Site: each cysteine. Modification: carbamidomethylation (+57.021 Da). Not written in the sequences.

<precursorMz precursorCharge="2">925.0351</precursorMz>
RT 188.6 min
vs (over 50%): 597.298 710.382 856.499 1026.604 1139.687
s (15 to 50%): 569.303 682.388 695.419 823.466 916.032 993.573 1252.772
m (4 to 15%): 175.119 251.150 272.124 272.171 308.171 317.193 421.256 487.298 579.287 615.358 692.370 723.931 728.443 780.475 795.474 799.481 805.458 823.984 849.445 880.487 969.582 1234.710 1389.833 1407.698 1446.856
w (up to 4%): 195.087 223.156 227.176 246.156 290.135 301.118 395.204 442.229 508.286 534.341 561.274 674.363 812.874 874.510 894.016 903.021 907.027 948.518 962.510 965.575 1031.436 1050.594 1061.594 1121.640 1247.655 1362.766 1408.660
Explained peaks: [(175.119, "y1"), (246.156, "y2"), (317.193, "y3"), (487.298, "y5"), (615.358, "y6"), (728.443, "y7"), (799.481, "y8"), (856.499, "y9"), (969.582, "y10"), (1026.604, "y11"), (1139.687, "y12"), (1252.772, "y13"), (1389.833, "y14"), (695.419, "y14++"), (1446.856, "y15"), (723.931, "y15++"), (780.475, "y16++"), (823.984, "y17++"), (874.510, "y18++"), (290.135, "b3"), (597.298, "b6"), (710.382, "b7"), (823.466, "b8"), (880.487, "b9"), (993.573, "b10"), (1050.594, "b11"), (1121.640, "b12"), (1234.710, "b13"), (1362.766, "b14"), (272.124, "b3-H2O"), (442.229, "b5-H2O"), (579.287, "b6-H2O"), (692.370, "b7-H2O"), (805.458, "b8-H2O"), (569.303, "a6"), (682.388, "a7"), (795.474, "a8"), (965.575, "a10"), (916.032, "p-H2O++"), (195.087, "internal GH"), (223.156, "internal HI-CO"), (227.176, "internal II"), (251.150, "internal HI"), (308.171, "internal LGH"), (395.204, "internal SLGH"), (421.256, "internal LGHI")]
Suggested sequence: TTSLGHIIGIGAIQGLAAR [0.99]
Mods: none; Formula: C81H141N25O24; Precursor error: -1.3 ppm; Share of listed intensity explained: 92%; Bond coverage: 17 of 18; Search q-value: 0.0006; Precursor neutral mass: 1848.056 Da

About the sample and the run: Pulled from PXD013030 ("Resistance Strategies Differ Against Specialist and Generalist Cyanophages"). Recorded for this sample: organism: Synechococcus; treatment: uninfected. The sample was digested using trypsin. Fragmentation: HCD; instrument: Q Exactive.